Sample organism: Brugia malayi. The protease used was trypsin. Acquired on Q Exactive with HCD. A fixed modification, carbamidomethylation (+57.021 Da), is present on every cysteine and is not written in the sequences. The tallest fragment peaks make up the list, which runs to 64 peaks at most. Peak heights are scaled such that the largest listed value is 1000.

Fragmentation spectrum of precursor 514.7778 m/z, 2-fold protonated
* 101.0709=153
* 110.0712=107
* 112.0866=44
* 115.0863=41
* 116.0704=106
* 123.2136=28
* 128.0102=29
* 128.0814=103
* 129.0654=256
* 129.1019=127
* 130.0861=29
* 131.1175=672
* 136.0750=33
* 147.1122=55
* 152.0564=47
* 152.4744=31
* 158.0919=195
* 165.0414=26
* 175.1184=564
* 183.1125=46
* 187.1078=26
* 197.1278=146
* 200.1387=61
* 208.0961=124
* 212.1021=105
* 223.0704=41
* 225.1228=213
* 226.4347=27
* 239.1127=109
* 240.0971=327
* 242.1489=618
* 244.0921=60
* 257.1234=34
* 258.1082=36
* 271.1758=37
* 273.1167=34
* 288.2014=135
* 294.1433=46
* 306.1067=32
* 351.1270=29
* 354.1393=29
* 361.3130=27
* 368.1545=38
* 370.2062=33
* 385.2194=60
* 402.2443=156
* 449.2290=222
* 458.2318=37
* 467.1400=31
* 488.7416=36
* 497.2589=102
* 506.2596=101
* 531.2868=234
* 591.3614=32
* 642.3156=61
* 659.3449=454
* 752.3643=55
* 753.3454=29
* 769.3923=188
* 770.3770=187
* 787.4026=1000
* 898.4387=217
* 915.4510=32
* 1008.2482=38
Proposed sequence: LQQQENLR
Assignment confidence: confident
PTMs: none
Elemental formula: C42H73N15O15
Calculated monoisotopic mass: 1027.5411 Da
Explained intensity: 64%
Cleavages seen: 7 of 7
Protein: Uncharacterized protein (Bm17727, A0A4E9FTP1)
Species: Brugia malayi
Labelled peaks: immonium Q at 101.0709; immonium R-NH3 at 112.0866; y1-NH3 at 158.0919; y1 at 175.1184; b2-NH3 at 225.1228; QE-H2O internal at 240.0971; b2 at 242.1489; EN internal at 244.0921; QQ internal at 257.1234; QE internal at 258.1082; y2-NH3 at 271.1758; y2 at 288.2014; b3 at 370.2062; y3-NH3 at 385.2194; y3 at 402.2443; y7-H2O²⁺ at 449.2290; y7²⁺ at 458.2318; precursor-NH3²⁺ at 506.2596; y4 at 531.2868; y5-NH3 at 642.3156; y5 at 659.3449; y6-H2O at 769.3923; y6-NH3 at 770.3770; y6 at 787.4026; y7-NH3 at 898.4387